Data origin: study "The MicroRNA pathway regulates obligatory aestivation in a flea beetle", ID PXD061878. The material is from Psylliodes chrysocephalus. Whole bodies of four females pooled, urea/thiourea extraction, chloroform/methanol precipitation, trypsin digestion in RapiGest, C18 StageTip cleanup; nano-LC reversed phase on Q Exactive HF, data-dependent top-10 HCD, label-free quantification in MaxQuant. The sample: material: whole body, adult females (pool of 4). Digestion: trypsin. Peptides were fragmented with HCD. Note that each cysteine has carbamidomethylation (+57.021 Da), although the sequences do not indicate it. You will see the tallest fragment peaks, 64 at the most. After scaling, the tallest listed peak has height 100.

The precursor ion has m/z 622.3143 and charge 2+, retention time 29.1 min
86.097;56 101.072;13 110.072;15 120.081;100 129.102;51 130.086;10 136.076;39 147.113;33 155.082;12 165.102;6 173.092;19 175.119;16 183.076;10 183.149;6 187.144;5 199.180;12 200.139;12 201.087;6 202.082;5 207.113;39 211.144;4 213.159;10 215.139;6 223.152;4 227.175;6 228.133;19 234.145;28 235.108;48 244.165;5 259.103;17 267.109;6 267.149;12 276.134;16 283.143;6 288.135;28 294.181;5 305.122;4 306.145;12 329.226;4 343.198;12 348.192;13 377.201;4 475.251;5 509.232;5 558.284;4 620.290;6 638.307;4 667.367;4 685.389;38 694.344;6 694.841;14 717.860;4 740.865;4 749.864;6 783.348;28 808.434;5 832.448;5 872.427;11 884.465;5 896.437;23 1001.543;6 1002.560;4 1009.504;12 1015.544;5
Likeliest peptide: AYIIYDQTEK
Assignment confidence: 99%
Modifications: none | Molecular formula: C57H86N12O19 | Share of listed intensity explained: 40% | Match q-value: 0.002 | From protein: Cytochrome b-c1 complex subunit 8 (PSYICH_LOCUS4723, A0A9P0G8J7) | Protein positions: 56-65 | Taxon: Psylliodes chrysocephalus | Peptide ends: one end was not made by the enzyme | Order not shown by the fragments: A1-Y2, D6-Q7, T8-E9
Ion assignments: 86.097 L/I immonium | 101.072 Q immonium | 129.102 y1-H2O | 130.086 y1-NH3 | 136.076 Y immonium | 147.113 y1 | 207.113 a2 | 235.108 b2 | 348.192 b3 | 377.201 y3 | 620.290 y5 | 783.348 y6 | 896.437 y7 | 1009.504 y8